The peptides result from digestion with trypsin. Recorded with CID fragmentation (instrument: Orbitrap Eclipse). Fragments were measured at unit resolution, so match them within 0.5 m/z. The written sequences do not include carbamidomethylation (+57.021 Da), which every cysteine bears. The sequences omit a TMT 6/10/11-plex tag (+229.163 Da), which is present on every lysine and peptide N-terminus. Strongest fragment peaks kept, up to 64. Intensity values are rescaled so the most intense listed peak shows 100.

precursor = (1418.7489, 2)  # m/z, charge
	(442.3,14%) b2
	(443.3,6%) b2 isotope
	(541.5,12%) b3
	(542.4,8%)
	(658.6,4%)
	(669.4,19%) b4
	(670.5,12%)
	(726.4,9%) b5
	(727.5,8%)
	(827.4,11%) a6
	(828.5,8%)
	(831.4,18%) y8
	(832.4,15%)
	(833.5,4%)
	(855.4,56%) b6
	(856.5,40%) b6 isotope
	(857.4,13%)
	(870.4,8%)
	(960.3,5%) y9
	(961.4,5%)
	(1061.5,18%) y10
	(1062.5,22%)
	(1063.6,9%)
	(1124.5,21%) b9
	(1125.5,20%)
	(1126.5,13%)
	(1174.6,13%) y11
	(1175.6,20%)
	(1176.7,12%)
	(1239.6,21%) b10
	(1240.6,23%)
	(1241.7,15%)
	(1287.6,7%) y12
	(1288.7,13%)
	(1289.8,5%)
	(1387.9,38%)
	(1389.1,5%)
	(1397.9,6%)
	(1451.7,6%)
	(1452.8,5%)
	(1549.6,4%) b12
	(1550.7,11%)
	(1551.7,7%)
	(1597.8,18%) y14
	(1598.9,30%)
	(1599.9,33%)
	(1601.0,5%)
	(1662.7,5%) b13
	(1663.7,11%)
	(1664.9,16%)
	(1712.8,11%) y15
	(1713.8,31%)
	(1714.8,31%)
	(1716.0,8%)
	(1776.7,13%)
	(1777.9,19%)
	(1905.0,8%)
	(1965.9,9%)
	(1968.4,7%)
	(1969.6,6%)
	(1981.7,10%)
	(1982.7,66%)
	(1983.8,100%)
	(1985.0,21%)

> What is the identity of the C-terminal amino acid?
R, that is, arginine.

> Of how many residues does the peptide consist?
24 residues long.

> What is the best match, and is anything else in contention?
IVVQGEPGDDFYIITEGTASVLQR
Match probability: 99%

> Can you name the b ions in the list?
b2, b3, b4, b5, b6, b9, b10, b12 and b13.